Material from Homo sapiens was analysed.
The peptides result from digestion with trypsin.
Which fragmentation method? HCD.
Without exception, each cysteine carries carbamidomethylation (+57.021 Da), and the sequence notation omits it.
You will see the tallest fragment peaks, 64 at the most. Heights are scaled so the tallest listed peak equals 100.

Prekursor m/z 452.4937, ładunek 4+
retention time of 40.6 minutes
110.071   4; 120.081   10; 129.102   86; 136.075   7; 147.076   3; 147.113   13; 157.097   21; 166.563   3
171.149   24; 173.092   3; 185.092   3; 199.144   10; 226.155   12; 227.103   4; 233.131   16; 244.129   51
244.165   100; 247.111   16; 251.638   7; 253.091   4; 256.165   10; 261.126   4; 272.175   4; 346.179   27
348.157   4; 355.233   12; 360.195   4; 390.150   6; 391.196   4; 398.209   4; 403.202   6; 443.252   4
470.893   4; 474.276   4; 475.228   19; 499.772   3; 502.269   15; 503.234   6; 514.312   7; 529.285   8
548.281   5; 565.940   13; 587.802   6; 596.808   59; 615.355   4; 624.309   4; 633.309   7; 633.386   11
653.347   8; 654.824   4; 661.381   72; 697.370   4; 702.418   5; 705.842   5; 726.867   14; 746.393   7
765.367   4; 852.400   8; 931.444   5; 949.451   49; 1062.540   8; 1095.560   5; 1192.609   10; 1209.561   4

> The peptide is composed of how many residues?
The peptide is 16 residues long.

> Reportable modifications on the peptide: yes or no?
Yes, namely oxidation on M5.

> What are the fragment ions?
y1 +K (147.113); y2 +P (244.165); y5 +HHD (633.309); y6 +L (746.393); y9 +SYV (1095.560); y9²⁺ (548.281); y10 +P (1192.609); y10²⁺ (596.808); y10³⁺ (398.209); y11²⁺ +I (653.347); y12²⁺ +M(ox) (726.867); b2 +GV (157.097); b3 +V (256.165); b4 +V (355.233); b5 +M(ox) (502.269); b6 +I (615.355); y2-H2O (226.155); y10-H2O²⁺ (587.802); a2 (129.102); a5 (474.276); VV-CO internal (171.149); PS internal (185.092); VV internal (199.144); M(ox)I-CO internal (233.131); VM(ox) internal (247.111); HD internal (253.091); M(ox)I internal (261.126); VVM(ox) internal (346.179); PSY internal (348.157); VM(ox)I internal (360.195); HHD internal (390.150); LHHD internal (503.234); PSYVLH internal (697.370); immonium H (110.071); immonium Y (136.075)

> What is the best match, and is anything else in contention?
GVVVM(ox)IPSYVLHHDPK (0.99)

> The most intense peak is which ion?
m/z 244.165 corresponds to y2, i.e. the last 2 residues (PK), charge 1+.